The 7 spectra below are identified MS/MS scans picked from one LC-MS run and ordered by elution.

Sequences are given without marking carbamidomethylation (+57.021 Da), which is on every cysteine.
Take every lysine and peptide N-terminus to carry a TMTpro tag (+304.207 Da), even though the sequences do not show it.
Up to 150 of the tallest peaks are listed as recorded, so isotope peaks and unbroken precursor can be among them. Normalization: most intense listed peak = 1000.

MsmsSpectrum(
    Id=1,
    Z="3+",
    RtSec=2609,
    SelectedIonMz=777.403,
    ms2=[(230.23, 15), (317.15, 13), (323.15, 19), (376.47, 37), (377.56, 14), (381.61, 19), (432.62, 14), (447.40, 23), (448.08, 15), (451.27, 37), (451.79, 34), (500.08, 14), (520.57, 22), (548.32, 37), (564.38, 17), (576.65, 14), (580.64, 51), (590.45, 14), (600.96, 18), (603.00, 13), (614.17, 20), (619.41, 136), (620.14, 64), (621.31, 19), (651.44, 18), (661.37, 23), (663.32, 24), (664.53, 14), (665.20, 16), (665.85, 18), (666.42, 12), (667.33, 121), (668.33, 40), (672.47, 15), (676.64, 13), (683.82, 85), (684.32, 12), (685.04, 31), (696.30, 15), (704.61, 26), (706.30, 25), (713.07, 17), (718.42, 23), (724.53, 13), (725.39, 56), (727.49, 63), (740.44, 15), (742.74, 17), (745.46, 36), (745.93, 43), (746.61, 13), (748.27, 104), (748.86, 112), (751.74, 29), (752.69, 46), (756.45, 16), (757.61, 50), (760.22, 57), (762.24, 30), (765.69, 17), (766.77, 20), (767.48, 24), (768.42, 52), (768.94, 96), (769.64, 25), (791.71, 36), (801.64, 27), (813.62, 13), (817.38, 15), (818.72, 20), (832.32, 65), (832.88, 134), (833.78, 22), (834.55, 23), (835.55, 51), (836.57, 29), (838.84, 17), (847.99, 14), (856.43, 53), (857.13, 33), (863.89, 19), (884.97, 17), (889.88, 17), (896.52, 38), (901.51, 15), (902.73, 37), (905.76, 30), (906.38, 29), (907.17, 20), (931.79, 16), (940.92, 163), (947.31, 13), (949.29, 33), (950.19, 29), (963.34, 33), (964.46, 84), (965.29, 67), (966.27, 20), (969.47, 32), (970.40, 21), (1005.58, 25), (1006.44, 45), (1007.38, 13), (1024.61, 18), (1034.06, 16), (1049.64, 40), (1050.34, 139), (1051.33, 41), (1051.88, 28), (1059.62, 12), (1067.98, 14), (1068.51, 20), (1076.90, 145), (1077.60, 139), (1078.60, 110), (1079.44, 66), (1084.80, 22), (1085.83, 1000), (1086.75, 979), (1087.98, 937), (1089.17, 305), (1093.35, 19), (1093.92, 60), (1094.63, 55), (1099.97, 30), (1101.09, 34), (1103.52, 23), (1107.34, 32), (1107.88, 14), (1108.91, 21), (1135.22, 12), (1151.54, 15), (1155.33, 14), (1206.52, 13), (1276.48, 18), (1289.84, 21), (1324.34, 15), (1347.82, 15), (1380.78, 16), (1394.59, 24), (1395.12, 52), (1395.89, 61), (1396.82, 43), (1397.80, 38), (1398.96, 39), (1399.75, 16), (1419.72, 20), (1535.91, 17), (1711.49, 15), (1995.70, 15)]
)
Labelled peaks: 940.92 -> b14(2+), 619.41 -> b3 or y8(2+), 832.88 -> b12(2+), 667.33 -> y3, 748.86 -> y10(2+), 683.82 -> y9(2+), 964.46 -> b6, 856.43 -> y12(2+), 835.55 -> b5, 668.33 -> y3+i, 451.27 -> y1, 836.57 -> b5+i, 706.30 -> b4, 718.42 -> b10(2+)
Proposed peptides: {"SQVSEEEGREVESEK": "90%"}

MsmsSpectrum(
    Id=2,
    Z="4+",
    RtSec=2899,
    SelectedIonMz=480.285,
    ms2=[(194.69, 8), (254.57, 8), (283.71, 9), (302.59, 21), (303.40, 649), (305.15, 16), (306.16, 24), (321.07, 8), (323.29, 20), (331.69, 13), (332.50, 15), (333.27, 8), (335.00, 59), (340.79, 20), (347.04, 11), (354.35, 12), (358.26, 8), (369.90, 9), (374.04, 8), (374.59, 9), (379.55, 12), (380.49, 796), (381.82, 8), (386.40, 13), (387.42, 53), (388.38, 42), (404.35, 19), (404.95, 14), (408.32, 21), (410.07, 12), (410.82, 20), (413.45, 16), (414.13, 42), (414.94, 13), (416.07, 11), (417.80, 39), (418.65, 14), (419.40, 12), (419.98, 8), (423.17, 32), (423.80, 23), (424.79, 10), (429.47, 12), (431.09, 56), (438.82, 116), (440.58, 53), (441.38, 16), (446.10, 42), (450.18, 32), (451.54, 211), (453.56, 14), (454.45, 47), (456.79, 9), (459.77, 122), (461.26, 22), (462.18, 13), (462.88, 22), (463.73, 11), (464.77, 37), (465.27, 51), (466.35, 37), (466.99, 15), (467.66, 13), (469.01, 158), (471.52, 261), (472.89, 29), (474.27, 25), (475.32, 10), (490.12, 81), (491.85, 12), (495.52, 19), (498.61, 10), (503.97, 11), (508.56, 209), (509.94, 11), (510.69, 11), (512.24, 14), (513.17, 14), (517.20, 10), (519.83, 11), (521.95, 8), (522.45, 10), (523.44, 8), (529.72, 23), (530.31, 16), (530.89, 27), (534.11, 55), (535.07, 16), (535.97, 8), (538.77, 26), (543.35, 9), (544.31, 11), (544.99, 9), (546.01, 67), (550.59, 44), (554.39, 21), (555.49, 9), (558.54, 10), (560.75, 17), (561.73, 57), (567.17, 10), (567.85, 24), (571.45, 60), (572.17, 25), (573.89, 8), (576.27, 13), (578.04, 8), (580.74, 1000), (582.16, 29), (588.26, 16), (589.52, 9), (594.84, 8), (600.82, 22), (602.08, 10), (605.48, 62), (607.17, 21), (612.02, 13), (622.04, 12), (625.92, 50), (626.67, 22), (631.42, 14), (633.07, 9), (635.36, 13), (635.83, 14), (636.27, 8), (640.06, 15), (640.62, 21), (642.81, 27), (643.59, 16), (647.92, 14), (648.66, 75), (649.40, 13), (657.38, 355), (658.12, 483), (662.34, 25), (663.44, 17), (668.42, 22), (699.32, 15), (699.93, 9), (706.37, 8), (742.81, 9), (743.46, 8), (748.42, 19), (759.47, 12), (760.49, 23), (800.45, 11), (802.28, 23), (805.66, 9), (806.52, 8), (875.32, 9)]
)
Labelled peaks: 580.74 -> b7(2+), 380.49 -> y5(2+), 303.40 -> y3(2+), 657.38 -> b9(2+), 451.54 -> y1, 508.56 -> y2, 605.48 -> y3, 431.09 -> y6(2+)
Proposed peptides: {"RQVCPLTPGPGK": "95%"}

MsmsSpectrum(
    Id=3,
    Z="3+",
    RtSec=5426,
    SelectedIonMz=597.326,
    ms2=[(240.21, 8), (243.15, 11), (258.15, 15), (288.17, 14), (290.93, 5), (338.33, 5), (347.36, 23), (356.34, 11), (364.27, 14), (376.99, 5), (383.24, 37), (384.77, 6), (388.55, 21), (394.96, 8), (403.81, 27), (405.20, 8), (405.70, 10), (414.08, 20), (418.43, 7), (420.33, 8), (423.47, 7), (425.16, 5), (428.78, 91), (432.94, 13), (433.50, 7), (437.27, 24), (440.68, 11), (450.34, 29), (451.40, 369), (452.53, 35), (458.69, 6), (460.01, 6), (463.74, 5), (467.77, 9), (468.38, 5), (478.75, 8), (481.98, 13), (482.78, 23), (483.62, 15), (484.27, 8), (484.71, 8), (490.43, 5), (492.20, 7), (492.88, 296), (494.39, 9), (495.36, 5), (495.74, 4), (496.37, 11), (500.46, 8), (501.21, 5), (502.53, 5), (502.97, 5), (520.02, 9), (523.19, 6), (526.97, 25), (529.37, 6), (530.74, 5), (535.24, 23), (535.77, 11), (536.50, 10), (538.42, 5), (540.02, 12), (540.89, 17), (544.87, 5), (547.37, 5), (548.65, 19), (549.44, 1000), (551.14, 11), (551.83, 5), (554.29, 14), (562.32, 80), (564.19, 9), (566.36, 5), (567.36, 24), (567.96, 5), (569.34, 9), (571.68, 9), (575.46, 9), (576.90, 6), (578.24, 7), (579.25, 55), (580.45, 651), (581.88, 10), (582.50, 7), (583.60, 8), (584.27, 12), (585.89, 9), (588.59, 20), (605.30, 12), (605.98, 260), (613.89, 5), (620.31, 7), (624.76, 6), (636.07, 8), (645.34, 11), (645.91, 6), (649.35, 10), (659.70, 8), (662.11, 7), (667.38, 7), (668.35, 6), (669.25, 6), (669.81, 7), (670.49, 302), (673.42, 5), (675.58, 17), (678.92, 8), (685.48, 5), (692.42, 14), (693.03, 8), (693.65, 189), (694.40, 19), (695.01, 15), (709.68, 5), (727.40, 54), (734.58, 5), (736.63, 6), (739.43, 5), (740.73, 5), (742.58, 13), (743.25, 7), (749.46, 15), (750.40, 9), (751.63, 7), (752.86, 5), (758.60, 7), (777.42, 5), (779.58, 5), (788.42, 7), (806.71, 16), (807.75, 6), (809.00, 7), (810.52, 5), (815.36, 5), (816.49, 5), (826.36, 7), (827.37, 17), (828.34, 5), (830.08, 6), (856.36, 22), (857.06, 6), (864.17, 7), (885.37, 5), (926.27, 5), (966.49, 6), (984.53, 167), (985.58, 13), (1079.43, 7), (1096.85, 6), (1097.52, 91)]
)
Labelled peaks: 549.44 -> b6(2+), 580.45 -> y2, 451.40 -> y1, 670.49 -> b8(2+), 492.88 -> b5(2+), 605.98 -> b7(2+), 693.65 -> y3, 984.53 -> b5, 428.78 -> b4(2+), 1097.52 -> b6, 562.32 -> y2-H2O, 727.40 -> b3, 452.53 -> y1+i, 403.81 -> y4(2+), 567.36 -> b2, 347.36 -> y3(2+), 856.36 -> b4, 985.58 -> b5+i
Proposed peptides: {"DFCEQLLEK": "99%"}

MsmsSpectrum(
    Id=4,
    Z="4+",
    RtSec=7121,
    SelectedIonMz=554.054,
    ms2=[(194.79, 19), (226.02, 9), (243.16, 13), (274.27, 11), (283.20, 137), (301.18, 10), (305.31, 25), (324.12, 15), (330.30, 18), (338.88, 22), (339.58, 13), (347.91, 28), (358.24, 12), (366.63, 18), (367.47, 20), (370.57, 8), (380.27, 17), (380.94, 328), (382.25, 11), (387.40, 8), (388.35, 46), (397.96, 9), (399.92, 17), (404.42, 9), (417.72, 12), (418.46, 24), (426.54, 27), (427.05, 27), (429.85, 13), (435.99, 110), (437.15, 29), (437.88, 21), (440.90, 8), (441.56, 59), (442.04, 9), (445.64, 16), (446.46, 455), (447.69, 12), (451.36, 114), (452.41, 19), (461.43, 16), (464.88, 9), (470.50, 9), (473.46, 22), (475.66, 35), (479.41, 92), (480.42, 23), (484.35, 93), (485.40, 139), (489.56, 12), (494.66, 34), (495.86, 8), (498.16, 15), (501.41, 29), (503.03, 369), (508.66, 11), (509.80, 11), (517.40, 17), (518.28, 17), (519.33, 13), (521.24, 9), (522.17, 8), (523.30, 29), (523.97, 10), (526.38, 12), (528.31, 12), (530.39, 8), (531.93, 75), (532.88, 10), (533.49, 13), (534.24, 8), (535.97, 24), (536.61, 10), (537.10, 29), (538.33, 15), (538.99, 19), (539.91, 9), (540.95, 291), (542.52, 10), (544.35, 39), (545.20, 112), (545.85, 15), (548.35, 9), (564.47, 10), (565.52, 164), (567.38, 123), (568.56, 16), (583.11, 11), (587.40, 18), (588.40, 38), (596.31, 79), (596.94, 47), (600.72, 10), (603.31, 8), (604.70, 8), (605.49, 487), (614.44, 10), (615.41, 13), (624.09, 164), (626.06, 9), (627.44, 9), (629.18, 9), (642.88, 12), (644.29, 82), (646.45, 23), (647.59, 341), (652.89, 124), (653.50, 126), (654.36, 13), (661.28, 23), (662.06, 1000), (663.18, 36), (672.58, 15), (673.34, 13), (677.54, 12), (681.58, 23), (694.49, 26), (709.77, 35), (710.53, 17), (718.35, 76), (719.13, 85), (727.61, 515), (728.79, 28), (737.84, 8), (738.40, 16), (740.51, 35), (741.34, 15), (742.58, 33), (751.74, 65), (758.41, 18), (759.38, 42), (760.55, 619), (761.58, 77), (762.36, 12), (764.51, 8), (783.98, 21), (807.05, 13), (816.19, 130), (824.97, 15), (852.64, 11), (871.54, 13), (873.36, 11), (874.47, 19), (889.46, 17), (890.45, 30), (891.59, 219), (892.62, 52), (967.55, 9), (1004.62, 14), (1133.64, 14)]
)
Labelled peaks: 662.06 -> y9(2+), 760.55 -> b4 or b11(2+), 727.61 -> y10(2+), 605.49 -> y8(2+), 446.46 -> b5(2+), 503.03 -> b6(2+), 647.59 -> b3, 380.94 -> b4(2+), 540.95 -> y7(2+), 891.59 -> b5, 565.52 -> y2, 624.09 -> b8(2+), 283.20 -> y2(2+), 816.19 -> b12-H2O(2+), 652.89 -> y9-H2O(2+), 567.38 -> b7(2+), 451.36 -> y1, 484.35 -> y6(2+), 892.62 -> b5+i, 742.58 -> b4-H2O, 347.91 -> y3(2+), 694.49 -> y3, 418.46 -> b1, 681.58 -> b9(2+), 783.98 -> y11(2+), 452.41 -> y1+i
Proposed peptides: {"LDNLMLELDGTENK": "99%"}

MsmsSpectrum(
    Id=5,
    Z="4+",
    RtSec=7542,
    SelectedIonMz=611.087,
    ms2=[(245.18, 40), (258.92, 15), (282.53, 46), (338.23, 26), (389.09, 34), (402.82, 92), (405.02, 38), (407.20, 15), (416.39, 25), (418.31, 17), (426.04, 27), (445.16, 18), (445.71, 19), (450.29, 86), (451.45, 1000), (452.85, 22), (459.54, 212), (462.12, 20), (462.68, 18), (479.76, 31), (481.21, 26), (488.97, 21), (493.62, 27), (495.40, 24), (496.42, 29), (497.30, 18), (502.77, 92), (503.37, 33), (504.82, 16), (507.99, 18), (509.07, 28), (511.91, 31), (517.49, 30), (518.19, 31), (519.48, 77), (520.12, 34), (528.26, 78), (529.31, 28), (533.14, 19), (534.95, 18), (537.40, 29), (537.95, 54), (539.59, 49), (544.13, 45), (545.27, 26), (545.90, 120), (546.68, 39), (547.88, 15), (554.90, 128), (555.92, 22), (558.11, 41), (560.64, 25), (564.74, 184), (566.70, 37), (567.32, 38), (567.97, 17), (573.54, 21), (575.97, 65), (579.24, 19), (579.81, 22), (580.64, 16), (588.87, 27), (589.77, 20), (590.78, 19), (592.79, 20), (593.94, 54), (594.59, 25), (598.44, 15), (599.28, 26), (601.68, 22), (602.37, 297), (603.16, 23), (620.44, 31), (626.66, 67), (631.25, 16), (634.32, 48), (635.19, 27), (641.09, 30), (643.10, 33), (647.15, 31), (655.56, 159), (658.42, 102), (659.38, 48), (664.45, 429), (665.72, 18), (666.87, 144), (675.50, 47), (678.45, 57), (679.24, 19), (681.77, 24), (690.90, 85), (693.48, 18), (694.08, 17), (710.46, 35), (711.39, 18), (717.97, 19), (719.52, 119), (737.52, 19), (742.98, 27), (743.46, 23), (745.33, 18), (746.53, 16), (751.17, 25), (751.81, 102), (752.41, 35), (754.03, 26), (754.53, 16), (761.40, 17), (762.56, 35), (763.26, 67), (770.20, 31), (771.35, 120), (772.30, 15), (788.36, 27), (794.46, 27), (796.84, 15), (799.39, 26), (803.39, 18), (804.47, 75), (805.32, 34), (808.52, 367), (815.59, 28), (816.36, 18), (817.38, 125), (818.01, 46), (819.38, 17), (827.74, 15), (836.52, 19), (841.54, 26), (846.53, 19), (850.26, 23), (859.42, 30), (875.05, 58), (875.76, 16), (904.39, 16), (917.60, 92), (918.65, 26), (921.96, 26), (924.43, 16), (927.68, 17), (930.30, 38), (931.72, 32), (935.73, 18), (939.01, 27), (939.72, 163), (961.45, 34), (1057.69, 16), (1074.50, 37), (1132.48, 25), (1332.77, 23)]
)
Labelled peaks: 451.45 -> y1, 808.52 -> y4, 602.37 -> b8(2+), 459.54 -> b5(2+), 564.74 -> y2, 939.72 -> b14(2+) or y14-H2O(2+), 655.56 -> y9(2+), 666.87 -> b9(2+), 817.38 -> b12(2+), 719.52 -> y10(2+), 751.81 -> b11-H2O(2+), 402.82 -> b4(2+), 917.60 -> b5, 502.77 -> b6(2+) or y6-H2O(2+), 804.47 -> b4, 805.32 -> b4+i, 918.65 -> b5+i, 1332.77 -> b9
Proposed peptides: {"LQEELSQAESTIDELK": "99%"}

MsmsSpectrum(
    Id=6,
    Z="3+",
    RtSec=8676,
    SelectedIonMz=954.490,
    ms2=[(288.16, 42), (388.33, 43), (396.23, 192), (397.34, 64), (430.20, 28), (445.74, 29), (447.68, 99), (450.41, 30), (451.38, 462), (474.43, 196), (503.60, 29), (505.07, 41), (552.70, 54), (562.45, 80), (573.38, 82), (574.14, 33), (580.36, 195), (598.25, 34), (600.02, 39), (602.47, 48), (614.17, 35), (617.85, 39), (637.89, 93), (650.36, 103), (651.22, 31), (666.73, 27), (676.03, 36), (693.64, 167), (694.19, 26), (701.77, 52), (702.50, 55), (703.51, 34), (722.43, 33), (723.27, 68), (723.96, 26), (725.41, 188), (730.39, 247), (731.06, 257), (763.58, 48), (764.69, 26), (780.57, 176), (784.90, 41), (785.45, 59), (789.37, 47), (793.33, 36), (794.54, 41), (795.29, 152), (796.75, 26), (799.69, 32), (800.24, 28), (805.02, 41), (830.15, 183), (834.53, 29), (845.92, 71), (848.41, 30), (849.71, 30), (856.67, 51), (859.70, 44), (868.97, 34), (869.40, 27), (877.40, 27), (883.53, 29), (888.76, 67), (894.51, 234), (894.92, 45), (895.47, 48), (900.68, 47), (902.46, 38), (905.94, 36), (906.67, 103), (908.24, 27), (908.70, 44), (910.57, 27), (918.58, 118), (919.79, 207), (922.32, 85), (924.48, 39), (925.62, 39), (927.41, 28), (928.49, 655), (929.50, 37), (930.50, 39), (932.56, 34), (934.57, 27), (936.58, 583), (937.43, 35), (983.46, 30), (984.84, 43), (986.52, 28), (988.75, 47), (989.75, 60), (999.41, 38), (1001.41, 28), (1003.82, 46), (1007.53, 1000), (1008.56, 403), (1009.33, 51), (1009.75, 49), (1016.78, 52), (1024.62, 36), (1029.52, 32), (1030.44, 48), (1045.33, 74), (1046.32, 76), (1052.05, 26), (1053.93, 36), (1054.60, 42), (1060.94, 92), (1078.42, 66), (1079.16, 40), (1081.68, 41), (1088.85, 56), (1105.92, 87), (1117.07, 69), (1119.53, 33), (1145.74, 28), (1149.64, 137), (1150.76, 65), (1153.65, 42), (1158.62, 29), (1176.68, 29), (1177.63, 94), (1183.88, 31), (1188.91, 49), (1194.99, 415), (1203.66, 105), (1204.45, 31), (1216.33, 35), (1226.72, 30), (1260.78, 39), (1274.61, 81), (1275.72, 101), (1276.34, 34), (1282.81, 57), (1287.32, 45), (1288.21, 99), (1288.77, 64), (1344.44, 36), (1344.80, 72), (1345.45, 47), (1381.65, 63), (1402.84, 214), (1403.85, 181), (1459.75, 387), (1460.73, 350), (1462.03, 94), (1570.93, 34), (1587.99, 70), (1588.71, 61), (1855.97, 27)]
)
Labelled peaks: 1007.53 -> b6, 1194.99 -> b19(2+), 1008.56 -> b6+i, 1459.75 -> y12, 1460.73 -> y12+i, 730.39 -> y12(2+), 894.51 -> b5, 1402.84 -> b10, 474.43 -> y3, 830.15 -> y14(2+), 1403.85 -> b10+i, 1203.66 -> b8, 1275.72 -> y10, 637.89 -> b9(2+), 573.38 -> y4, 1274.61 -> b9, 702.50 -> y5, 763.58 -> b4, 288.16 -> y2, 930.50 -> y7, 1176.68 -> y9, 877.40 -> b5-NH3, 764.69 -> b4+i
Proposed peptides: {"QNSEMIPVAQPSVMDDIEVWLR": "99%"}

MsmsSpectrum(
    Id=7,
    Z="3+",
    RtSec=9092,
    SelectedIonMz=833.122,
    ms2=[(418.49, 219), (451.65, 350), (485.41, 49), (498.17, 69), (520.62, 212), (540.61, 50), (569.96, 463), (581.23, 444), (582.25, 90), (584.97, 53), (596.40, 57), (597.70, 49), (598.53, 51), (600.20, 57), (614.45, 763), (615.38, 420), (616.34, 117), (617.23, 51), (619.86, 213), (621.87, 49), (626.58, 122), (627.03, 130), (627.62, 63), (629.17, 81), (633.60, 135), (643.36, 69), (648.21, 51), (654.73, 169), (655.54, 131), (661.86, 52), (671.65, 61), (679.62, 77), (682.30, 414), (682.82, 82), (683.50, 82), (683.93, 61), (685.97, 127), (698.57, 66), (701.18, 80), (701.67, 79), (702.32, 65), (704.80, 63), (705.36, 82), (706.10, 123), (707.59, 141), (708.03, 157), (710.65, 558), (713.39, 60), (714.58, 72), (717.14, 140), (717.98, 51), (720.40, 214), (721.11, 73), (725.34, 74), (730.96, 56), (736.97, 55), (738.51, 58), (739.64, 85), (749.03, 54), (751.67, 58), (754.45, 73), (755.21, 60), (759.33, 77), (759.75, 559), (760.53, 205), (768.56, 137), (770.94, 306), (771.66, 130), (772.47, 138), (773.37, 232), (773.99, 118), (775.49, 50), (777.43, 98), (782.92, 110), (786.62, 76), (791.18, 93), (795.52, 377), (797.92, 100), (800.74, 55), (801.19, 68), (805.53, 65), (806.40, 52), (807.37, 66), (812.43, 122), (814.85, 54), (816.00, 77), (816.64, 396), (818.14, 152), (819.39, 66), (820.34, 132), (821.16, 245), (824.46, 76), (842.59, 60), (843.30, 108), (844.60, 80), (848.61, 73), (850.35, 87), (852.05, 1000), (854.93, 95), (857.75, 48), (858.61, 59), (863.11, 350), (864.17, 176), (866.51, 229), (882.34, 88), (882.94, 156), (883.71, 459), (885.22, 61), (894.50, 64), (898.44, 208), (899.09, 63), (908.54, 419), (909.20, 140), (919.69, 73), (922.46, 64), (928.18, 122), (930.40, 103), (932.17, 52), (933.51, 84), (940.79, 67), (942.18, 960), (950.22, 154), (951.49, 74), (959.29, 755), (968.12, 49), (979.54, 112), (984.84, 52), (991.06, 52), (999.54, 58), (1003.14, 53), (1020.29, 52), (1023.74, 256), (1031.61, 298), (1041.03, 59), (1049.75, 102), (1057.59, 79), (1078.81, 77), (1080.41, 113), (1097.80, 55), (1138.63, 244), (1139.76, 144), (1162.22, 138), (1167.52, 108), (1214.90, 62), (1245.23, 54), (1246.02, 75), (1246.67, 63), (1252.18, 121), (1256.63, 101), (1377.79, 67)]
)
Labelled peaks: 852.05 -> b13(2+), 959.29 -> b15(2+), 759.75 -> b11(2+), 710.65 -> b10(2+), 581.23 -> y5, 908.54 -> b14(2+), 682.30 -> y6, 816.64 -> b12(2+), 795.52 -> y7, 866.51 -> y8, 418.49 -> b1 or y4, 1162.22 -> b19(2+), 979.54 -> y9, 1256.63 -> b9, 582.25 -> y5+i, 1078.81 -> y10
Proposed peptides: {"ISPDLPDTIYVLALTYDGAR": "90%"}

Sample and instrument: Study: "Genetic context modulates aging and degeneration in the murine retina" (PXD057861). Species: Mus musculus. Proteomics part of a multi-omics study of retinal aging across nine genetically diverse mouse strains (C57BL/6J, 129S1/SvImJ, NZO/HlLtJ, WSB/EiJ, CAST/EiJ, PWK/PhJ, NOD/ShiLtJ, A/J, BALB/cJ) at 4, 12 and 18+ months in both sexes. Retinal samples were randomized into TMTpro 16-plex multiplexes with a pooled carrier channel, so each run mixes strains and ages. Sample details: material: retina; mixed conditions: nine mouse strains at 4, 12 and 18 months, both sexes, plus pooled carrier channel. Cleavage enzyme: trypsin. Fragment spectra were generated by CID and measured on Orbitrap Eclipse. MS2 resolution: low (0.5 m/z tolerance).